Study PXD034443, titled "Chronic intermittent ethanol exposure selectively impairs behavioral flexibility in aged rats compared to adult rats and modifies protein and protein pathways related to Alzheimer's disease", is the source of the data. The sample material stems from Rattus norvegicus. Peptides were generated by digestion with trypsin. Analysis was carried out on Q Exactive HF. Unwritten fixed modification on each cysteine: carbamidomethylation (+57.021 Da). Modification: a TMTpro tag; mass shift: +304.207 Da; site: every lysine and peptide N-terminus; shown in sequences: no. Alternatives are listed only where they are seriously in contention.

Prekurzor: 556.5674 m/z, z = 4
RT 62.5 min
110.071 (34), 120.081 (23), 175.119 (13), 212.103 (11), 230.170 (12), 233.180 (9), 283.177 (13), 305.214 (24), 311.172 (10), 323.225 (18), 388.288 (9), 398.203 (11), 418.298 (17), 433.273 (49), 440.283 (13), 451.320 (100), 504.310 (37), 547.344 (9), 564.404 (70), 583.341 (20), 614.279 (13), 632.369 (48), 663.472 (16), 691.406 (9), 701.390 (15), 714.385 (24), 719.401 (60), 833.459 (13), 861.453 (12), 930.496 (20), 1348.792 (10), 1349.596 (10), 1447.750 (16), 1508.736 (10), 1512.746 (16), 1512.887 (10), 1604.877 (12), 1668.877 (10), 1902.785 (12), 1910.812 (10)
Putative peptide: QAQSPGGVSSEVEVLK
Match confidence: 99%
Formula: C84[13C]14H165N21[15N]4O32; Error: +0.1 ppm
Peak annotations:
| m/z | ion |
|---|---|
| 212.103 | int(PGG) |
| 305.214 | tag ion |
| 311.172 | int(PGGV) |
| 398.203 | int(PGGVS) |
| 433.273 | b1 |
| 451.320 | y1 |
| 504.310 | b2 |
| 564.404 | y2 |
| 632.369 | b3 |
| 663.472 | y3 |
| 691.406 | a4 |
| 701.390 | b4-H2O |
| 719.401 | b4 |
| 930.496 | b7 |